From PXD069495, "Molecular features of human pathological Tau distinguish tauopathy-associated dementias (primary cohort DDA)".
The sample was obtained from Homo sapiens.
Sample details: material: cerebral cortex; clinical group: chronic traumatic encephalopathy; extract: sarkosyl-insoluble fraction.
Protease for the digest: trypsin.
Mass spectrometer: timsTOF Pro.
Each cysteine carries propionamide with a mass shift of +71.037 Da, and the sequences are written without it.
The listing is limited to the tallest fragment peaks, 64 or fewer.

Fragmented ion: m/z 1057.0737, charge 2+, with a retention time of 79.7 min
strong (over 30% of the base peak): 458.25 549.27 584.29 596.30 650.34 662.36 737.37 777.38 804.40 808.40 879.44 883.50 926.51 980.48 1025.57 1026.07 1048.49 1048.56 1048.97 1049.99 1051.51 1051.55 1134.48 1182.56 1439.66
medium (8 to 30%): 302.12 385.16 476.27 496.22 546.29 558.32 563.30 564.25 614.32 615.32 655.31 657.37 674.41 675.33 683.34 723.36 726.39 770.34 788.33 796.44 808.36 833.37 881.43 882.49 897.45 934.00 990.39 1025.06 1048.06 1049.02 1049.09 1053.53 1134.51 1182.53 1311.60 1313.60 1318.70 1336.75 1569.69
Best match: VYSPHVLNLTLVDLPGM[Oxidation]TK - fairly high, 90%
Explained intensity: 19%
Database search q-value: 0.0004
Protein: Dynamin-1 (DNM1, Q05193)
Measured neutral mass: 2112.133 Da
Order taken from the database: V1-S3, P4-H5, N8-V12, P15-K19
Labelled peaks: 549.27 (y5); 650.34 (y12-H2O++); 662.36 (y6); 777.38 (y7); 1048.56 (precursor-NH3++); 584.29 (b5); 882.49 (y16++); 683.34 (b6); 796.44 (b7); 1336.75 (b12); 1048.06 (precursor-H2O++); 726.39 (b13++)